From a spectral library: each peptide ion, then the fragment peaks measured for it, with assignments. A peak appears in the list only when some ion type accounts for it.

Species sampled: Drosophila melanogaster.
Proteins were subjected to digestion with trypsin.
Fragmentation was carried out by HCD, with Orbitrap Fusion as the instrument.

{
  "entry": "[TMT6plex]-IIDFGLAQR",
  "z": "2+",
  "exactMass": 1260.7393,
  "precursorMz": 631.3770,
  "moz": [120.081, 157.108, 158.092, 175.119, 200.103, 229.118, 230.170, 286.151, 303.177, 315.259, 318.181, 320.124, 343.254, 357.188, 374.214, 389.218, 428.343, 433.208, 456.338, 470.273, 487.298, 527.292, 544.320, 571.365, 622.371, 674.361, 690.438, 691.388, 718.433, 775.455, 789.388, 806.415, 860.544, 888.539, 902.471, 919.499, 931.580, 959.576],
  "I": [57, 11, 57, 333, 66, 13, 668, 120, 38, 269, 23, 38, 345, 80, 41, 18, 29, 52, 136, 14, 20, 14, 71, 601, 32, 51, 23, 999, 105, 565, 25, 180, 127, 281, 11, 335, 22, 155],
  "label": ["F immonium", "y1-H2O+", "y1-NH3+", "y1+", "internal AQ", "internal ID", "intact tag", "y2-NH3+", "y2+", "a1+", "internal FGL", "internal DFG", "b1+", "y3-NH3+", "y3+", "internal FGLA", "a2+", "internal IDFG", "b2+", "y4-NH3+", "y4+", "y5-NH3+", "y5+", "b3+", "precursor-H2O++", "y6-NH3+", "a4+", "y6+", "b4+", "b5+", "y7-NH3+", "y7+", "a6+", "b6+", "y8-NH3+", "y8+", "a7+", "b7+"]
}
Posterior probability: 0.99